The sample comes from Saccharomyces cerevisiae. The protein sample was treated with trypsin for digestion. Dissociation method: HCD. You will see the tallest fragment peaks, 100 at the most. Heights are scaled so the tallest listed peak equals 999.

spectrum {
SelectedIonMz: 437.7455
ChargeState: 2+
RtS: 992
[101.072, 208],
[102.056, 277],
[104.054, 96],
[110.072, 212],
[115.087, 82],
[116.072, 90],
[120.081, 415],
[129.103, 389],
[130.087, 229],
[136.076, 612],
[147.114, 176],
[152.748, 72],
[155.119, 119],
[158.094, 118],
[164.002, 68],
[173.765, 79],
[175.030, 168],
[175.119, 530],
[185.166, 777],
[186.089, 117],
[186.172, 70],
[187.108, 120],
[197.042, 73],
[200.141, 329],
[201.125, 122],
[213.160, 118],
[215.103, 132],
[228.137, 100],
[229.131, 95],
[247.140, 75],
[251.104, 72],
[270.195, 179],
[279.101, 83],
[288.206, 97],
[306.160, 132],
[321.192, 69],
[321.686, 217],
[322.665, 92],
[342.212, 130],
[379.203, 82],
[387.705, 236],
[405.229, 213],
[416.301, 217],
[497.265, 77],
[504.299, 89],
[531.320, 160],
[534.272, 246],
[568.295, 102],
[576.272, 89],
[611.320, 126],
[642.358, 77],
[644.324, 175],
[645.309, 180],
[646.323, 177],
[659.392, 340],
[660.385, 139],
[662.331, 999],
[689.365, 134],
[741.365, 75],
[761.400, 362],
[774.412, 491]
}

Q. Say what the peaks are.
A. 175.119 -> y1, 306.160 -> y2, 405.229 -> y3, 534.272 -> y4, 662.331 -> y5, 761.400 -> y6, 213.160 -> b2, 158.094 -> y1-NH3, 644.324 -> y5-H2O, 645.309 -> y5-NH3, 322.665 -> y5-H2O(2+), 185.166 -> a2, 101.072 -> Imm-Q, 102.056 -> Imm-E, 104.054 -> Imm-M

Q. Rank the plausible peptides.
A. IVQEVMR (prob. 0.99)